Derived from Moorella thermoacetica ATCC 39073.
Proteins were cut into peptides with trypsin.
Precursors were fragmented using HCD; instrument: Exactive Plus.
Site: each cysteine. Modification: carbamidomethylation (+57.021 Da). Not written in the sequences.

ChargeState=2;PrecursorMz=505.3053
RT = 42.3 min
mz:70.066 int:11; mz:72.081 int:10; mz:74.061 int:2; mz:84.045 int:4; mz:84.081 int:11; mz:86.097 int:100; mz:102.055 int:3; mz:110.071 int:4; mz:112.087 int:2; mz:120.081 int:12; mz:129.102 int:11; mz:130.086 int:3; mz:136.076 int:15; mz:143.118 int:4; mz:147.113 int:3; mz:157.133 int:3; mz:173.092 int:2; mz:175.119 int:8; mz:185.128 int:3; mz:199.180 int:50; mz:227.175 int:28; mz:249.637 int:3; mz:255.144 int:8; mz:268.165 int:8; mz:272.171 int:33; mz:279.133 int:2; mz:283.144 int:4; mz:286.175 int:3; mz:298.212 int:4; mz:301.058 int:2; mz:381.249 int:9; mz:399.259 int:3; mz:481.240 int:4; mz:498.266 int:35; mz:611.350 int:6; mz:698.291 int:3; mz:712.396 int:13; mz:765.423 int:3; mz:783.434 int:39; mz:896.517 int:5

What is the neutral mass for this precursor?
1008.596 Da. Working: subtract the proton mass 1.00728 from the m/z, then multiply by 2.

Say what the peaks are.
{"175.119": "y1 +R", "272.171": "y2 +P", "498.266": "y4 +PE", "249.637": "y4^2", "611.350": "y5 +I", "712.396": "y6 +T", "783.434": "y7 +A", "896.517": "y8 +L", "227.175": "b2 +IL", "298.212": "b3 +A", "399.259": "b4 +T", "255.144": "y2-NH3", "481.240": "y4-NH3", "765.423": "y7-H2O", "381.249": "b4-H2O", "199.180": "a2", "157.133": "int(LA-CO)", "173.092": "int(AT)", "185.128": "int(LA)", "268.165": "int(LAT-H2O)", "286.175": "int(LAT)", "70.066": "imm(P)", "74.061": "imm(T)", "84.045": "imm(E-H2O)", "86.097": "imm(L/I)", "102.055": "imm(E)", "112.087": "imm(R-NH3)"}

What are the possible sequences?
ILATIPEPR (prob. 99%)

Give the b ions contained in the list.
b2, b3 and b4.

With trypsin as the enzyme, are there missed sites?
Zero missed sites.

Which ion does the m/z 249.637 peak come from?
m/z 249.637 is identified as y4^2, representing the last 4 residues (PEPR), charge 2+.